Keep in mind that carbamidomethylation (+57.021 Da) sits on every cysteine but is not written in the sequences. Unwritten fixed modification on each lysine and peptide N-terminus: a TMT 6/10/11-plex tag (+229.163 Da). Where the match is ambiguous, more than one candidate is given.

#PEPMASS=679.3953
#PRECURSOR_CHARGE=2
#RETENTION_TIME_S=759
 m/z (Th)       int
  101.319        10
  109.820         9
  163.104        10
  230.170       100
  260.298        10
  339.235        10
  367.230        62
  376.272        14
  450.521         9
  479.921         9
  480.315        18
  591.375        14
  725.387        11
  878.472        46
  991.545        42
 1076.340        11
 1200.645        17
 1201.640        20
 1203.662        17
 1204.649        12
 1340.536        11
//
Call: HISAENTK, probability 95%
PTMs: only the fixed ones | Chemical formula: C53[13C]8H102N14[15N]2O18 | Monoisotopic mass: 1356.7767 Da | Precursor error: -0.5 ppm | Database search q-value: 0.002 | Source protein: Endothelial protein C receptor (PROCR, Q9UNN8) | Location: 193-200
Explained peaks:
230.170,intact tag
339.235,a1
367.230,b1
376.272,y1
480.315,b2
591.375,y3
878.472,y6
991.545,y7

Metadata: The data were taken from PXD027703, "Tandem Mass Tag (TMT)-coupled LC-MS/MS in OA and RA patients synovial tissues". Source organism: Homo sapiens. Conditions of this sample: run type: fraction series; material: synovial tissue; mixed groups: rheumatoid arthritis pools and osteoarthritis pools; extract: high pH reversed-phase peptide fraction. Proteolysis: trypsin. Spectra from Q Exactive, fragmentation method HCD.